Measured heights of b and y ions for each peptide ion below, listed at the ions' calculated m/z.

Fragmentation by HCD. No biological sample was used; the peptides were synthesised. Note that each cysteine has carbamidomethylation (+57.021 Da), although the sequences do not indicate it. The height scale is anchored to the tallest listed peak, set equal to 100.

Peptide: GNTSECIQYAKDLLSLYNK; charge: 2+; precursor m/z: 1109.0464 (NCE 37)
147.113 32 y1+
172.072 42 b2+
261.156 100 y2+
273.119 38 b3+
424.219 63 y3+
489.194 9 b5+
537.303 23 y4+
624.335 41 y5+
737.419 11 y6+
762.309 9 b7+
850.503 15 y7+
965.530 23 y8+
1053.431 7 b9+
1093.625 17 y9+
1164.662 17 y10+
1327.726 9 y11+
1568.868 7 y13+

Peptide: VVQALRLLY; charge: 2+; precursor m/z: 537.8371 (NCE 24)
182.081 40 y1+
199.144 50 b2+
295.165 13 y2+
327.203 25 b3+
334.216 8 b6++
390.758 25 b7++
398.240 11 b4+
408.249 4 y3+
438.769 65 y7++
447.300 28 b8++
488.303 14 y8++
511.324 4 b5+
564.350 14 y4+
667.425 9 b6+
677.434 23 y5+
748.472 56 y6+
780.509 44 b7+
876.530 100 y7+
893.593 42 b8+
975.599 5 y8+

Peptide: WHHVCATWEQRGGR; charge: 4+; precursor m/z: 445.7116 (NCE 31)
175.119 8 y1+
223.135 1 y4++
231.106 1 b3++
232.140 1 y2+
280.640 7 b4++
287.164 55 y5++
289.162 9 y3+
296.819 1 y7+++
324.146 15 b2+
330.502 2 y8+++
351.686 22 y6++
360.655 6 b5++
396.174 4 b6++
407.524 4 y10+++
440.547 3 y11+++
444.725 76 y7++
446.698 3 b7++
461.204 29 b3+
486.234 40 y12+++
495.249 85 y8++
530.768 100 y9++
531.920 53 y13+++
560.273 5 b4+
573.322 3 y5+
610.783 88 y10++
660.317 46 y11++
728.847 16 y12++
791.341 1 b6+
892.388 1 b7+

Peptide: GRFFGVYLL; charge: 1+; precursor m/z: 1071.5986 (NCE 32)
214.130 64 b2+
361.198 43 b3+
508.267 36 b4+
565.288 36 b5+
664.357 43 b6+
827.420 50 b7+
940.504 100 b8+

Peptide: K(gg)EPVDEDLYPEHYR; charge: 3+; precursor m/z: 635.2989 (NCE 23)
338.182 2 y2+
351.172 39 y5++
372.188 25 b2+
432.704 17 y6++
464.206 7 b7++
475.241 4 y3+
489.246 7 y7++
520.748 7 b8++
568.309 3 b4+
602.280 6 b9++
604.284 2 y4+
611.280 2 y9++
668.794 3 y10++
683.336 5 b5+
701.337 88 y5+
766.854 100 y12++
812.378 2 b6+
831.376 3 y13++
864.400 14 y6+
865.389 5 b13++
927.405 29 b7+
977.484 2 y7+
1040.490 43 b8+
1092.511 2 y8+
1203.553 13 b9+

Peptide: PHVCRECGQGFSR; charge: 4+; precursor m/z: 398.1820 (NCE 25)
175.119 10 y1+
205.113 11 y3++
233.624 2 y4++
235.119 25 b2+
262.151 100 y2+
313.802 5 b7+++
325.663 1 b5++
332.809 1 b8+++
334.187 3 b3+
375.496 4 b9+++
390.185 9 b6++
394.503 2 b10+++
409.219 37 y3+
466.241 80 y4+
470.200 19 b7++
470.701 8 y8++
498.223 4 y12+++
498.711 57 b8++
548.751 5 y9++
562.740 17 b9++
591.251 33 b10++

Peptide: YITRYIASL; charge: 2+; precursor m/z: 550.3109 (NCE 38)
132.102 69 y1+
219.134 76 y2+
267.655 5 b4++
277.155 18 b2+
290.171 3 y3+
534.303 56 b4+
697.367 41 b5+
722.420 4 y6+
810.451 43 b6+
823.467 100 y7+
881.488 41 b7+
936.551 19 y8+
968.520 16 b8+

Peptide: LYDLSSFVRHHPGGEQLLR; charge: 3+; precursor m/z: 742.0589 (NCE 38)
175.119 40 y1+
277.155 18 b2+
288.203 4 y2+
392.182 47 b3+
401.287 3 y3+
435.246 16 y8++
503.775 2 y9++
529.346 16 y4+
572.305 3 y10++
650.355 8 y11++
658.388 3 y5+
678.346 1 b11++
699.889 7 y12++
715.410 8 y6+
772.431 29 y7+
773.423 21 y13++
816.940 23 y14++
860.456 56 y15++
869.484 100 y8+
912.445 1 b16++
916.998 49 y16++
925.467 3 b8+
974.511 65 y17++
1006.543 15 y9+
1056.043 20 y18++
1081.568 9 b9+
1143.602 14 y10+
1218.627 9 b10+
1355.686 4 b11+